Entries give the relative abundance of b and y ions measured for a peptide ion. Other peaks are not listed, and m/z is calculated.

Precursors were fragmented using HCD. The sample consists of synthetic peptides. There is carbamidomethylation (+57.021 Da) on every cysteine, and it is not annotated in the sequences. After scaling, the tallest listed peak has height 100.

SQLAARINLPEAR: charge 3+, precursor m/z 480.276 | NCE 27
175.12 ... 1 y_1+
188.10 ... 1 y_3++
216.10 ... 24 b_2+
236.63 ... 2 y_4++
246.16 ... 6 y_2+
314.18 ... 1 b_6++
329.18 ... 3 b_3+
375.20 ... 1 y_3+
400.22 ... 1 b_4+
427.75 ... 1 b_8++
471.26 ... 1 b_5+
472.25 ... 8 y_4+
484.29 ... 1 b_9++
484.79 ... 1 y_8++
520.30 ... 9 y_9++
555.82 ... 41 y_10++
585.34 ... 1 y_5+
612.36 ... 100 y_11++
627.36 ... 1 b_6+
676.39 ... 1 y_12++
699.38 ... 1 y_6+
740.44 ... 1 b_7+
812.46 ... 1 y_7+
854.48 ... 1 b_8+
967.57 ... 1 b_9+
968.56 ... 1 y_8+

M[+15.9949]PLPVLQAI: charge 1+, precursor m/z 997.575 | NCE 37
132.10 ... 8 y_1+
203.14 ... 3 y_2+
245.10 ... 88 b_2+
331.20 ... 8 y_3+
358.18 ... 100 b_3+
444.28 ... 4 y_4+
455.23 ... 13 b_4+
554.30 ... 12 b_5+
640.40 ... 13 y_6+
667.38 ... 3 b_6+
795.44 ... 1 b_7+

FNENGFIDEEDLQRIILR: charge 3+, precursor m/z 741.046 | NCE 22
262.12 ... 66 b_2+
391.16 ... 25 b_3+
399.77 ... 2 y_6++
456.31 ... 4 y_7++
505.20 ... 13 b_4+
513.82 ... 3 y_8++
578.35 ... 4 y_9++
642.87 ... 12 y_10++
700.38 ... 67 y_11++
709.29 ... 3 b_6+
756.92 ... 71 y_12++
822.38 ... 3 b_7+
830.46 ... 26 y_13++
858.97 ... 53 y_14++
915.99 ... 67 y_15++
980.51 ... 100 y_16++
1037.53 ... 18 y_17++

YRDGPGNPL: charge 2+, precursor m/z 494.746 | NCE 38
132.10 ... 3 y_1+
229.15 ... 100 y_2+
295.14 ... 1 b_5++
320.17 ... 5 b_2+
323.65 ... 1 b_6++
380.67 ... 1 b_7++
429.20 ... 1 b_8++
435.20 ... 7 b_3+
492.22 ... 10 b_4+
589.27 ... 1 b_5+
646.29 ... 25 b_6+
760.34 ... 75 b_7+

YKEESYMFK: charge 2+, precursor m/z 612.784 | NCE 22
147.11 ... 11 y_1+
292.17 ... 44 b_2+
294.18 ... 6 y_2+
421.21 ... 11 b_3+
531.25 ... 34 y_8++
550.25 ... 8 b_4+
675.32 ... 10 y_5+
804.36 ... 19 y_6+
931.39 ... 6 b_7+
933.40 ... 100 y_7+
1078.45 ... 11 b_8+

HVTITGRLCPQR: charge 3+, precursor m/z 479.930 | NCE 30
175.12 ... 8 y_1+
237.13 ... 20 b_2+
338.18 ... 1 b_3+
400.23 ... 3 y_3+
443.74 ... 1 y_7++
494.26 ... 2 y_8++
519.78 ... 1 b_9++
550.80 ... 7 y_9++
560.26 ... 2 y_4+
601.33 ... 100 y_10++
650.86 ... 55 y_11++
673.35 ... 2 y_5+

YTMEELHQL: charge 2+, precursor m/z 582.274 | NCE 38
132.10 ... 8 y_1+
260.16 ... 21 y_2+
265.12 ... 36 b_2+
397.22 ... 100 y_3+
510.30 ... 15 y_4+
639.35 ... 13 y_5+
899.43 ... 24 y_7+
1000.48 ... 15 y_8+

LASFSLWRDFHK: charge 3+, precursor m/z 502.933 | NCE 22
147.11 ... 1 y_1+
185.13 ... 25 b_2+
272.16 ... 2 b_3+
431.24 ... 2 y_3+
444.73 ... 1 y_6++
501.27 ... 1 y_7++
544.79 ... 4 y_8++
618.32 ... 7 y_9++
661.84 ... 100 y_10++
680.84 ... 1 b_11++
697.35 ... 42 y_11++

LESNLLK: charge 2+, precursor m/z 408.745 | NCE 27
147.11 ... 13 y_1+
243.13 ... 27 b_2+
244.17 ... 4 y_4++
260.20 ... 9 y_2+
373.28 ... 4 y_3+
444.21 ... 6 b_4+
487.32 ... 3 y_4+
557.29 ... 4 b_5+
574.36 ... 100 y_5+
703.40 ... 73 y_6+

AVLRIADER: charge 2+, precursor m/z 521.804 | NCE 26
171.11 ... 1 b_2+
175.12 ... 7 y_1+
304.16 ... 100 y_2+
419.19 ... 1 y_3+
436.75 ... 1 y_7++
440.30 ... 1 b_4+
490.23 ... 1 y_4+
553.38 ... 1 b_5+
603.31 ... 2 y_5+
624.42 ... 1 b_6+
739.45 ... 100 b_7+
868.49 ... 5 b_8+

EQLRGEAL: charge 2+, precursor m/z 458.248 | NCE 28
132.10 ... 100 y_1+
203.14 ... 52 y_2+
258.11 ... 17 b_2+
357.18 ... 3 b_6++
371.19 ... 3 b_3+
527.29 ... 18 b_4+
545.30 ... 31 y_5+
584.32 ... 3 b_5+
658.39 ... 72 y_6+
713.36 ... 41 b_6+
784.39 ... 51 b_7+
786.45 ... 6 y_7+